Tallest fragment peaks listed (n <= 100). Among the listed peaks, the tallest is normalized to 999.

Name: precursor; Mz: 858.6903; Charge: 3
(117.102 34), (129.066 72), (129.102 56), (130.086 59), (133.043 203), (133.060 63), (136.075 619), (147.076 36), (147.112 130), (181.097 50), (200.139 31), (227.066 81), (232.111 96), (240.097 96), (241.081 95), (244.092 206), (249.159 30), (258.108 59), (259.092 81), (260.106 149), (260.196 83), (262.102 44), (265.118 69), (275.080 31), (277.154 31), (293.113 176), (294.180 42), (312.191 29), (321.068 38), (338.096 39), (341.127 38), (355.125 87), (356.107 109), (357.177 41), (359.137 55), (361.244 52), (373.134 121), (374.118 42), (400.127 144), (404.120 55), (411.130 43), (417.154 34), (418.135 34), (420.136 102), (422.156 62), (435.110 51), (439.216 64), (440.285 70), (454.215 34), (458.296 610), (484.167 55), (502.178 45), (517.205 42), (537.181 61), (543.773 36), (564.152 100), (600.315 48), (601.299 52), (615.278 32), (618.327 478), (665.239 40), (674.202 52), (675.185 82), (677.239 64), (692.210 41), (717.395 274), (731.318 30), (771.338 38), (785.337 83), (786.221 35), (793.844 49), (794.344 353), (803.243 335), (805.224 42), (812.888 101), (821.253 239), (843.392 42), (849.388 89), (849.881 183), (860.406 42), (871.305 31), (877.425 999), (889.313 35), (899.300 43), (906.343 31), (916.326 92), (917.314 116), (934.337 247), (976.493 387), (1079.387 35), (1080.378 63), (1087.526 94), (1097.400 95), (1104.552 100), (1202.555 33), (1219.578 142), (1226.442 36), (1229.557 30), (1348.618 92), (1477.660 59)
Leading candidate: EQC[+57.0215]C[+57.0215]NELYQ[+0.9840]EDQVC[+57.0215]VC[+57.0215]PTLK
How sure: 98%
Modified residues: carbamidomethylation on C3, carbamidomethylation on C4, deamidation on Q9, carbamidomethylation on C14 and carbamidomethylation on C16
Chemical formula: C104H164N28O40S4
Share of listed intensity explained: 82%
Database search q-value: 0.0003
Precursor neutral mass: 2573.049 Da
Explained peaks: y1 147.11, y2 260.20, y3 361.24, y4 458.30, y5 618.33, y6 717.40, y7 877.43, y7 2+ 439.22, y8 976.49, y9 1104.55, y10 1219.58, y11 1348.62, y12 1477.66, b2 258.11, b3 418.14, b5 692.21, b6 821.25, b7 934.34, b8 1097.40, b9 1226.44, y1-H2O 129.10, y1-NH3 130.09, y4-H2O 440.29, y5-H2O 600.32, y5-NH3 601.30, y7-NH3 860.41, y9-NH3 1087.53, y9-H2O 2+ 543.77, y10-NH3 1202.56, b2-H2O 240.10, b2-NH3 241.08, b3-H2O 400.13, b5-H2O 674.20, b5-NH3 675.19, b6-H2O 803.24, b7-H2O 916.33, b7-NH3 917.31, b8-H2O 1079.39, b8-NH3 1080.38, a7 906.34, int VC[+57.0215]-CO 232.11, int NE 244.09, int LY-CO 249.16, int Q[+0.9840]E 259.09, int VC[+57.0215] 260.11, int YQ[+0.9840]-CO 265.12, int C[+57.0215]N 275.08, int LY 277.15, int YQ[+0.9840] 293.11, int PTL-H2O 294.18, int PTL 312.19, int C[+57.0215]C[+57.0215] 321.07, int C[+57.0215]PT-H2O 341.13, int EDQ-H2O 355.13, int Q[+0.9840]ED-H2O 356.11, int NEL 357.18, int C[+57.0215]PT 359.14, int EDQ 373.13, int Q[+0.9840]ED 374.12, int C[+57.0215]NE 404.12, int C[+57.0215]VC[+57.0215] 420.14, int YQ[+0.9840]E 422.16, int C[+57.0215]C[+57.0215]N 435.11, int Q[+0.9840]EDQ 502.18, int C[+57.0215]NEL 517.21, int YQ[+0.9840]ED 537.18, int C[+57.0215]C[+57.0215]NE 564.15, imm(C(cam)) 133.04, imm(Y) 136.08

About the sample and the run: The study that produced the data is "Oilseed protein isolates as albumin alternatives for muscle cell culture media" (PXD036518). For digestion, trypsin was used. Tandem mass spectra were obtained on Orbitrap Exploris 480 by means of HCD fragmentation.